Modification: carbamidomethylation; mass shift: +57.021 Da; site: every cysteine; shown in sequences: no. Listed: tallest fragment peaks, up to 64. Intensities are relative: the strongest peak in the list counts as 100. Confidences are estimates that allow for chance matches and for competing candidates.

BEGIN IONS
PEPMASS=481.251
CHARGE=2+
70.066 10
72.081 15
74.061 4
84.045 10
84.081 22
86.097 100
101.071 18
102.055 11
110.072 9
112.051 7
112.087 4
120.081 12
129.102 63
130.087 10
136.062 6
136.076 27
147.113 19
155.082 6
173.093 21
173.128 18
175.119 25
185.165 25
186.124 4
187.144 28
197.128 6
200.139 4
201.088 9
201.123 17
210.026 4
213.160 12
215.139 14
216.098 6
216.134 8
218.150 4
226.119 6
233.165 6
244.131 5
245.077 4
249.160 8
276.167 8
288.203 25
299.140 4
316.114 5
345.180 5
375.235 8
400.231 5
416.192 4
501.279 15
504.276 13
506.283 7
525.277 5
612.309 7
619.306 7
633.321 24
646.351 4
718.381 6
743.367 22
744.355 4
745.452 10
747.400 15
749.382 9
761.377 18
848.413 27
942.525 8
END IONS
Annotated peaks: 72.081 is V immonium; 74.061 is T immonium; 84.045 is E-18 immonium; 86.097 is L/I immonium; 101.071 is Q immonium; 102.055 is E immonium; 112.087 is R-17 immonium; 173.128 is a(2); 175.119 is y(1); 201.123 is b(2); 244.131 is y(4)-17^2; 276.167 is y(2); 375.235 is y(3); 416.192 is y(7)-17^2; 504.276 is y(4); 633.321 is y(5); 743.367 is y(6)-18; 744.355 is y(6)-17; 761.377 is y(6); 848.413 is y(7)
Match: ISQEEVTR
Conf.: 99%
Modifications: none; Chemical formula: C39H68N12O16; Intensity explained: 42%; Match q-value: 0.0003; Protein's organism: Saccharomyces cerevisiae; Measured neutral mass: 960.487 Da; Residues whose order the peaks leave open: none

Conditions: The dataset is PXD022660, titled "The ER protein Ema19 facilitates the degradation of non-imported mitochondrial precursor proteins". The study covers Chlamydomonas reinhardtii and Saccharomyces cerevisiae. Sample conditions: material: cell lysate; medium: full medium with 2% glucose; extract: GFP-Trap co-immunoprecipitation, on-bead tryptic digest. enzyme=trypsin. MS instrument: Q Exactive HF. Multiply charged fragments may be listed at their singly charged m/z, since the data were charge-deconvoluted.